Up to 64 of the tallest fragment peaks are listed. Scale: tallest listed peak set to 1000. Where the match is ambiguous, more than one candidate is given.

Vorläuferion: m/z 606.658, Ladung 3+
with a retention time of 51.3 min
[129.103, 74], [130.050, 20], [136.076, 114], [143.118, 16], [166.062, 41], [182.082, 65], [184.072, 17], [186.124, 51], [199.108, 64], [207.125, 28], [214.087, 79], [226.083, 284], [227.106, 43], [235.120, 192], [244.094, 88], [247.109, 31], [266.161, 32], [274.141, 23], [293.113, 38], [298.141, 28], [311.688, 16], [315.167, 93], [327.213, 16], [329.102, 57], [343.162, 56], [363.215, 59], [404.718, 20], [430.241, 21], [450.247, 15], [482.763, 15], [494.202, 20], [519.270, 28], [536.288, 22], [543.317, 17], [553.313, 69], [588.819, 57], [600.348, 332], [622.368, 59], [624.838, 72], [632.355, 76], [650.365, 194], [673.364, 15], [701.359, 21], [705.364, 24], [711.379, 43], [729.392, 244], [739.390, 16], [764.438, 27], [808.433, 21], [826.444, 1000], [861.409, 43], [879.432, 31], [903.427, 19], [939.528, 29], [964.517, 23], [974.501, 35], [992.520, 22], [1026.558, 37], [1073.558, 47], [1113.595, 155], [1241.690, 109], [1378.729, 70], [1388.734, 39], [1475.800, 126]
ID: [Acetyl]-SNVPHKSSLPEGIRPGT, probability 99%
Modifications: acetylation on the N-terminus
Explained intensity: 73%
Backbone bonds with an ion: 12 of 16
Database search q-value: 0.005
Protein match: Galectin-7 (LGALS7, P47929)
Residues: 2-18
Species: Homo sapiens
Measured neutral mass: 1816.952 Da
Order taken from the database: P4-H5, G12-I13, P15-T17
Ions assigned:
274.141 → y3
430.241 → y4
600.348 → y6
729.392 → y7
826.444 → y8
939.528 → y9
1026.558 → y10
1113.595 → y11
1241.690 → y12
1475.800 → y14
130.050 → b1
244.094 → b2
343.162 → b3
705.364 → b6
879.432 → b8
992.520 → b9
711.379 → y7-H2O
808.433 → y8-H2O
404.718 → y8-H2O++
226.083 → b2-H2O
974.501 → b9-H2O
536.288 → b10-H2O++
315.167 → a3
199.108 → int. PE-CO
207.125 → int. PH-CO
227.106 → int. PE
235.120 → int. PH
266.161 → int. HK
327.213 → int. GIR
363.215 → int. PHK
450.247 → int. PHKS
553.313 → int. PEGIR
650.365 → int. PHKSSL

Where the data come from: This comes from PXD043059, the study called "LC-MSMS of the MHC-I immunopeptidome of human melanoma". This one is from Homo sapiens. Sample details: extract: MHC class I immunoprecipitated peptides. There was no protease digestion in this experiment. Run on orbitrap.